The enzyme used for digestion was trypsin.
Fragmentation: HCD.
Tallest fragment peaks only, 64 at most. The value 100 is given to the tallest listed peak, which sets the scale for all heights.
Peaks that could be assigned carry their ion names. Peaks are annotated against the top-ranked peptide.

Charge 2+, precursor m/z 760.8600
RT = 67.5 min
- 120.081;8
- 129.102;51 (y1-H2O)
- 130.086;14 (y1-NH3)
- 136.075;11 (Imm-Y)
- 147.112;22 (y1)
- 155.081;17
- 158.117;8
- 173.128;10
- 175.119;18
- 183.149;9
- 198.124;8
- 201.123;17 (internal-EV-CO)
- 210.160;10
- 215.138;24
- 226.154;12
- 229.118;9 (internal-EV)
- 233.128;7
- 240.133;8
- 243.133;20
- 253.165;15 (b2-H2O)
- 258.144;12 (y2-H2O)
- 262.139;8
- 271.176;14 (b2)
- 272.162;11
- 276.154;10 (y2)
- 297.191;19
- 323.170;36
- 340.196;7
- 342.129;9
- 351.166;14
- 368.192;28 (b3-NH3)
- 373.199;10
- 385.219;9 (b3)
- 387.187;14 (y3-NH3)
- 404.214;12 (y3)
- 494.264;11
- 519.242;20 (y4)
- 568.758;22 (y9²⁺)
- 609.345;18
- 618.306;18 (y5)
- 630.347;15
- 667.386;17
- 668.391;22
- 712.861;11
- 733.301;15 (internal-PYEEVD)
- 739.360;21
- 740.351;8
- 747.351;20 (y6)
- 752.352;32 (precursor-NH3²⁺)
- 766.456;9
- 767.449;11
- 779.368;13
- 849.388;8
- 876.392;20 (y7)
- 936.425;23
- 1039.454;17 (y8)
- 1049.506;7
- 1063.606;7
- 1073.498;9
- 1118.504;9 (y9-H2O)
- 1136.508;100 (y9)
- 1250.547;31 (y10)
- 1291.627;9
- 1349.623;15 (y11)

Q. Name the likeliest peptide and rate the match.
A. {"(carb)-KVNPYEEVDQEK": "99%"}

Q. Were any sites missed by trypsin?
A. 1, namely after K1.

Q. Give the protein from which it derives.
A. Mitochondrial genome maintenance exonuclease 1 (MGME1, Q9BQP7), residues 40 to 51.